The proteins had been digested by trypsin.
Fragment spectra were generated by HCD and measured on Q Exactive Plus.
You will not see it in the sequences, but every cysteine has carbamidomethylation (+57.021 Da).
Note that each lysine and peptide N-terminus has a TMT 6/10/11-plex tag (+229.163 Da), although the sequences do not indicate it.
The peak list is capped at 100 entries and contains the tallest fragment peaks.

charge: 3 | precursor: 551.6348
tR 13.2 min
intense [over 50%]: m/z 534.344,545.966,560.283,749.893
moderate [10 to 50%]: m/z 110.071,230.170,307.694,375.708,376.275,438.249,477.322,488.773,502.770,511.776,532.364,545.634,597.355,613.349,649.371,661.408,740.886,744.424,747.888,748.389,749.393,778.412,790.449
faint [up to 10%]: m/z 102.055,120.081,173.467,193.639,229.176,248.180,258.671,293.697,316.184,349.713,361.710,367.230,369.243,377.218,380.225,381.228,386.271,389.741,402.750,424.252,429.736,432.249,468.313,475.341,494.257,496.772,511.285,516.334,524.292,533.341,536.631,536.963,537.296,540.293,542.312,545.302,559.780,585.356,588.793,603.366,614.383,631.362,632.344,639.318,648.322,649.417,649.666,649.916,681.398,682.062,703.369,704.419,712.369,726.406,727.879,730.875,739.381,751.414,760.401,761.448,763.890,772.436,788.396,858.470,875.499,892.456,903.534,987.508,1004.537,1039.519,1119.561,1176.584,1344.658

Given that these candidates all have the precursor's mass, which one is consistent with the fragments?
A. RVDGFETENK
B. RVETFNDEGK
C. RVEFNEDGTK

Choice C, RVEFNEDGTK. Totals of matched b and y ions: 4 for A, 8 for B and 22 for C.

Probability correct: 0.99
Peak annotations: 102.055 -> Imm-E, 120.081 -> Imm-F, 193.639 -> b1++, 230.170 -> tag ion, 258.671 -> y3-H2O++, 307.694 -> b3++, 316.184 -> y4-H2O++, 376.275 -> y1, 381.228 -> b4++, 386.271 -> b1, 429.736 -> b5-NH3++, 438.249 -> b5++, 468.313 -> b2-NH3, 477.322 -> y2, 494.257 -> b6-NH3++, 502.770 -> b6++, 516.334 -> y3-H2O, 534.344 -> y3, 545.634 -> precursor-H2O+++, 545.966 -> precursor-NH3+++, 560.283 -> b7++, 588.793 -> b8++, 597.355 -> b3-NH3, 614.383 -> b3, 631.362 -> y4-H2O, 632.344 -> y4-NH3, 639.318 -> b9++, 649.371 -> y4, 744.424 -> b4-NH3, 760.401 -> y5-H2O, 761.448 -> b4, 778.412 -> y5, 858.470 -> b5-NH3, 875.499 -> b5, 892.456 -> y6, 987.508 -> b6-NH3, 1004.537 -> b6, 1039.519 -> y7, 1119.561 -> b7, 1176.584 -> b8